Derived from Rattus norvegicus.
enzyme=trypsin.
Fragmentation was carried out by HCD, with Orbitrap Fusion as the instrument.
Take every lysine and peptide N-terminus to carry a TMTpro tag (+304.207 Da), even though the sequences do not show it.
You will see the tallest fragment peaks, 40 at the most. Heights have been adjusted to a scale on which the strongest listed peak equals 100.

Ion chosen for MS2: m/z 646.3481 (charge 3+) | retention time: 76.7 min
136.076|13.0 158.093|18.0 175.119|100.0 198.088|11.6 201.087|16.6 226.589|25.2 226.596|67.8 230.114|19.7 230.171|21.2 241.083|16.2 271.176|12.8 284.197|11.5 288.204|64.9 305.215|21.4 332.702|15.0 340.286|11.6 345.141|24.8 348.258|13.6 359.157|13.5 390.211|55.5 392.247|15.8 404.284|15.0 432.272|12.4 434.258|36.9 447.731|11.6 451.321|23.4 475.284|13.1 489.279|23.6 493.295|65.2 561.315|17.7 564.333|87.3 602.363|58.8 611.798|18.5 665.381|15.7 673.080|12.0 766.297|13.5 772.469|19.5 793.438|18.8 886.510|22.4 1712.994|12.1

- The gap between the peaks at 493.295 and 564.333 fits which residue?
  The difference is 71.038, which corresponds to alanine (A), residue mass 71.037.

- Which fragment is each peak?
  y1 +R 175.119, y4 +GGT 390.211, y5 +V 489.279, y6 +L 602.363, y8 +GL 772.469, y9 +N 886.510, b1 +S 392.247, b2 +T 493.295, b3 +A 564.333, b4 +T 665.381, b5 +Q 793.438, y1-NH3 158.093, b2-H2O 475.284, int(TQ) 230.114, int(GLL) 284.197, int(TQE) 359.157, cleaved tag 305.215

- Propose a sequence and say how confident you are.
  STATQEENGLLVGGTR
Reliability: secure

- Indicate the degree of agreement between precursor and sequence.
  Calculated m/z 646.3468 implies an error of +2.0 ppm.

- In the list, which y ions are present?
  y1, y4, y5, y6, y8 and y9.

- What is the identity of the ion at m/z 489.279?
  The signal at m/z 489.279 corresponds to y5, namely the last 5 residues (VGGTR), charge 1+.